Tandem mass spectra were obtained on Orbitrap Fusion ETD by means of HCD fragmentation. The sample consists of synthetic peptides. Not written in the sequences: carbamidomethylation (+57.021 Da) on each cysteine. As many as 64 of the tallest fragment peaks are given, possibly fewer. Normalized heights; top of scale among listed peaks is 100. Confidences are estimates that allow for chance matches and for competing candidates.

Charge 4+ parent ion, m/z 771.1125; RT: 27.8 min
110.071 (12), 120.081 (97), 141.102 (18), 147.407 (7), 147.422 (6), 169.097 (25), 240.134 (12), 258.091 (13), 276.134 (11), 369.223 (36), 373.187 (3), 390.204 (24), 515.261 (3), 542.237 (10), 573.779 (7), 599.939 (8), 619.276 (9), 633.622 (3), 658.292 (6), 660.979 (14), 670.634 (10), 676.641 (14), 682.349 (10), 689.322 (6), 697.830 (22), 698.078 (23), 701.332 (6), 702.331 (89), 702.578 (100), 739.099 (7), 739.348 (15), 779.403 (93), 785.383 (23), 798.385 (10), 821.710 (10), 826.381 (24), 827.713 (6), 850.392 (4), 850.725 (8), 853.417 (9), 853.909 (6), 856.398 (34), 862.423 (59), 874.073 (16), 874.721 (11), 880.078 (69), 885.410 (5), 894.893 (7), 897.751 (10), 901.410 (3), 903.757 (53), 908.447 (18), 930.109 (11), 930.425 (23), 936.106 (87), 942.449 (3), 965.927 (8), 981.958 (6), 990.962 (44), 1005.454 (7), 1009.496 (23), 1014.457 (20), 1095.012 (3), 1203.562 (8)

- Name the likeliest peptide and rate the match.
  AGFPAASQYAHPCPGPPTAGHTEPPSEPPR
Confidence in the match: 0.99
Next best: -

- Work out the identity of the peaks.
  110.071 imm H | 120.081 imm F | 141.102 internal-PA-CO | 169.097 internal-PA | 240.134 internal-PAA | 258.091 internal-PC | 276.134 b3 | 369.223 y3 | 373.187 b4 | 390.204 y7++ | 515.261 b6 | 573.779 y10++ | 660.979 y19+++ | 682.349 y6 | 702.331 y27++++ | 702.578 y27++++ iso1 | 739.099 y28++++ | 739.348 y28++++ iso1 | 779.403 y7 | 785.383 y15++ | 853.417 y17-H2O++ | 853.909 y17-H2O++ iso1 | 856.398 y24+++ | 862.423 y17++ | 880.078 y25+++ | 903.757 y26+++ | 908.447 y8 | 936.106 y27+++ | 942.449 y18++ | 981.958 y19-H2O++ | 990.962 y19++ | 1009.496 y9 | 1095.012 y21++ | 1203.562 y11